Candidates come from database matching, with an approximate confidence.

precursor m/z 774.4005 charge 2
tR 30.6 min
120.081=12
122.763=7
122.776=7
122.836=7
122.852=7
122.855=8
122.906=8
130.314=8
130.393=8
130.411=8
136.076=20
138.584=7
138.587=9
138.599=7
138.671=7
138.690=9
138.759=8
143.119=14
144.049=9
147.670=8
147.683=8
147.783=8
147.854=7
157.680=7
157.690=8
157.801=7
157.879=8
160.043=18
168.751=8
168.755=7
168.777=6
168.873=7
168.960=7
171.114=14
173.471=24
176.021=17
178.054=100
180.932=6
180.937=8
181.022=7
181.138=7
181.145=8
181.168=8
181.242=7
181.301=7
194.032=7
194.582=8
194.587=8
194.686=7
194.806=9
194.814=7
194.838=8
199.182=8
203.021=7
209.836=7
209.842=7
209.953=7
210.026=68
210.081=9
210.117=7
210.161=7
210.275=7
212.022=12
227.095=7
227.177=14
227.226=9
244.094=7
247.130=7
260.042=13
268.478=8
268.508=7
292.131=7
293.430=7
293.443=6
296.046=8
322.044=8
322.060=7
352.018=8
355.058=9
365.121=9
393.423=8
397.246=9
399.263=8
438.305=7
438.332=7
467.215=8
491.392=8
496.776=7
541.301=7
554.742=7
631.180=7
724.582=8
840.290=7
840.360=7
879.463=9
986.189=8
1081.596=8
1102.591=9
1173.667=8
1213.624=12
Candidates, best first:
  IINEPTAASLAYGLD, probability 0.35
Neutral mass: 1546.786 Da
Ions assigned: y2+ at 247.130, y4+ at 467.215, b2+ at 227.177, b11+ at 1081.596, b9-H2O+ at 879.463, a2+ at 199.182, Y immonium at 136.076

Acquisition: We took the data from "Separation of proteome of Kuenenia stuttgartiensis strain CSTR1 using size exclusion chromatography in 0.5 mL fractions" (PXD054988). Species of origin: Candidatus Kuenenia stuttgartensis. Sample conditions: run type: fraction series; strain: CSTR1; material: cell extract; extract: size exclusion fraction F4 (0.5 mL); fraction: F4. The enzyme used for digestion was trypsin. Which instrument and fragmentation? Orbitrap Fusion and HCD.